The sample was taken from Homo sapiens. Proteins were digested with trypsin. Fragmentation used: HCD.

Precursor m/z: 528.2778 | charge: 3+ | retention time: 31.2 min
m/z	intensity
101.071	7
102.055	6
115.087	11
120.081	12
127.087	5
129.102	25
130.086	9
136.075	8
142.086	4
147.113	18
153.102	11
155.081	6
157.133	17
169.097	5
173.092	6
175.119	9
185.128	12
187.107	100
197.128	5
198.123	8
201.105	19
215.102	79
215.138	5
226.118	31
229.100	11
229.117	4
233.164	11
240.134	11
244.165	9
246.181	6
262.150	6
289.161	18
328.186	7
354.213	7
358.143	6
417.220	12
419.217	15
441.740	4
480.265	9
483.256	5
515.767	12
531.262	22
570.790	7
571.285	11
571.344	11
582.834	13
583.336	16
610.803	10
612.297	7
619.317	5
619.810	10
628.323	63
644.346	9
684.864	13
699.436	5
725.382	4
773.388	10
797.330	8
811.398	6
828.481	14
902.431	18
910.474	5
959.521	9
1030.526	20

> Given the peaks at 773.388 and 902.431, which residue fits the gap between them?
Between the peaks lies a gap of 129.043, matching glutamate (E), for which the residue mass is 129.043.

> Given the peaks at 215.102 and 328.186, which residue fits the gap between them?
The peaks are 113.084 apart, matching leucine or isoleucine (L/I) with residue mass 113.084.

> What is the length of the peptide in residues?
The peptide is 14 residues long.

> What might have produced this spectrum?
DVLPQKEEINQGGR
Conf.: firm

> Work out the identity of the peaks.
101.071  immonium Q
102.055  immonium E
175.119  y1
187.107  a2
198.123  int PQ-CO
215.102  b2
226.118  int PQ
289.161  y3
328.186  b3
354.213  int PQK
417.220  y4
419.217  y11 3+
483.256  int PQKE
515.767  y9 2+
531.262  y5
570.790  y10-H2O 2+
571.285  y10-NH3 2+
612.297  int PQKEE
619.317  y11-H2O 2+
619.810  y11-NH3 2+
628.323  y11 2+
644.346  y6
684.864  y12 2+
725.382  int PQKEEI
773.388  y7
902.431  y8
1030.526  y9